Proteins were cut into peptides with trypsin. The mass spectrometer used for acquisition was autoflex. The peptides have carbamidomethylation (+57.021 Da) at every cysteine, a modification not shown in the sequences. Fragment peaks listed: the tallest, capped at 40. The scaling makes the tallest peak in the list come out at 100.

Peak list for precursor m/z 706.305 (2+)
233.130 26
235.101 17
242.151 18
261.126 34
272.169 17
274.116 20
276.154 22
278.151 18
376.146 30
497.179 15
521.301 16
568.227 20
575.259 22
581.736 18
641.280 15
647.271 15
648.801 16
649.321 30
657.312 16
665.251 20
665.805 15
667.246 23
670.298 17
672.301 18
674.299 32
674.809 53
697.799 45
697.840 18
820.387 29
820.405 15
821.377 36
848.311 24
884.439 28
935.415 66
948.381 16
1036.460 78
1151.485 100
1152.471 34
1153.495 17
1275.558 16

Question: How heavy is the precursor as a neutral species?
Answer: The expression (m/z − 1.00728) × 2 evaluates to 1410.595 Da.

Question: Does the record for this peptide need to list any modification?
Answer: Yes. To be listed: oxidation on M1.

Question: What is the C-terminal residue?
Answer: It is lysine (K).

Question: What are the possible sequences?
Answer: M(ox)LDTDGNEMIEK
Est. probability: 99%
Other candidates: none found

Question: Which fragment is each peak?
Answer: y2+ 276.15; y5+ 649.32; y7+ 820.39; y8+ 935.42; y9+ 1036.46; y10+ 1151.49; b2+ 261.13; a2+ 233.13; prec-NH3++ 697.80

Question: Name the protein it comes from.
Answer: Calcium uptake protein 2, mitochondrial (MICU2, Q8IYU8), residues 183 to 194.